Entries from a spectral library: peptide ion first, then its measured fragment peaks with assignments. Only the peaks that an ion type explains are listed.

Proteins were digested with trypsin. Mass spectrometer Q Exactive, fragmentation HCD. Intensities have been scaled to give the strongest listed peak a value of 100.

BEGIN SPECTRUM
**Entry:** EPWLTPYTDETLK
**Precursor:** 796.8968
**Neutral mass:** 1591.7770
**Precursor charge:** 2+
129.103 8 y1-H2O | 136.075 9 imm(Y) | 147.113 10 y1 | 159.091 99 imm(W) | 199.107 16 a2 |
209.092 12 b2-H2O | 215.139 14 int. LT | 233.129 5 int. PY-CO | 260.196 6 y2 | 261.123 6 int. PY |
272.175 25 int. WL-CO | 284.138 15 int. PW | 300.171 12 int. WL | 361.243 9 y3 | 362.172 9 int. TPY |
383.206 11 int. WLT-H2O | 395.171 100 b3-H2O | 401.218 16 int. WLT | 413.181 9 b3 | 477.195 12 int. PYTD |
483.741 6 y8++ | 490.288 12 y4 | 605.316 9 y5 | 609.299 14 b5-H2O | 706.358 15 y6 |
869.420 10 y7 | 948.477 8 y8-H2O | 966.476 100 y8 | 1067.525 43 y9 | 1180.598 13 y10
END SPECTRUM
Confidence: almost certain

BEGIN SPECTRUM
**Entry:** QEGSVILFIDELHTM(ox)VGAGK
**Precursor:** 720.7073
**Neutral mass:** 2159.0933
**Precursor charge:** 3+
110.071 39 imm(H) | 120.081 100 imm(F) | 129.102 48 y1-H2O | 147.113 25 y1 | 199.180 33 int. IL-CO |
204.134 66 y2 | 227.175 38 int. IL | 230.113 45 a2 | 233.164 67 int. LF-CO | 240.097 29 b2-H2O |
241.080 48 b2-NH3 | 258.107 29 b2 | 261.159 47 int. LF | 332.191 48 y4 | 358.161 23 int. IDE |
385.134 57 b4-NH3 | 483.219 30 b5-H2O | 484.203 32 b5-NH3 | 596.302 45 b6-H2O | 597.292 27 b6-NH3 |
615.343 32 y7-CH4SO | 643.821 32 y12++ | 679.344 41 y7 | 709.385 58 b7-H2O | 717.358 45 y13++ |
752.401 39 y8-CH4SO | 773.897 33 y14++ | 816.402 55 y8 | 856.449 40 b8-H2O | 1109.562 34 y11-CH4SO |
1173.554 43 y11 | 1286.643 24 y12
END SPECTRUM
Confidence: almost certain